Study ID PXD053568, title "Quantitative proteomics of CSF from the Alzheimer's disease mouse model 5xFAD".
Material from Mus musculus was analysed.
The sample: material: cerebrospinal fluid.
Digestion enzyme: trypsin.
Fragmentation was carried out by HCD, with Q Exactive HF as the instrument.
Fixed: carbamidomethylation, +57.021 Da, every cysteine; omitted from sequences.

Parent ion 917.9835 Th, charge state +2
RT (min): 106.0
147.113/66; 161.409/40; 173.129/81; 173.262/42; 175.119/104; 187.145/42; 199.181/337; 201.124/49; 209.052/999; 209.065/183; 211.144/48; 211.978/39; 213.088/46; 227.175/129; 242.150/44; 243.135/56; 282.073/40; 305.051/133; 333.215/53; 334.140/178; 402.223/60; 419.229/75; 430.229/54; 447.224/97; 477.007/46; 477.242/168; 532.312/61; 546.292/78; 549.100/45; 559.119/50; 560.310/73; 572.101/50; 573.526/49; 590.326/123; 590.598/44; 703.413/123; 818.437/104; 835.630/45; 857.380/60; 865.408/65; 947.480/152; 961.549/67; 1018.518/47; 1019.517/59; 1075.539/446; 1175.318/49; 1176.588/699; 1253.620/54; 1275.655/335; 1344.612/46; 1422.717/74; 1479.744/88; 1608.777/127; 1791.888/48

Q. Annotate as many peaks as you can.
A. {"y1 +R": 175.119, "y5": 477.242, "y6 +I": 590.326, "y7 +I": 703.413, "y8 +D": 818.437, "y9 +E": 947.480, "y10 +A": 1018.518, "y11 +G": 1075.539, "y12 +T": 1176.588, "y13 +V": 1275.655, "y14 +F": 1422.717, "y15 +G": 1479.744, "y16 +E": 1608.777, "b2 +II": 227.175, "b5 +EGF": 560.310, "a2": 199.181, "a5": 532.312, "int(VT-CO)": 173.129, "int(VT)": 201.124, "int(IE)": 243.135, "int(EGF)": 334.140, "int(IEGF)": 447.224, "y10 13C": 1019.517}

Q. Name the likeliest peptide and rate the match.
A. IIEGFVTGAEDIISGASR (0.99)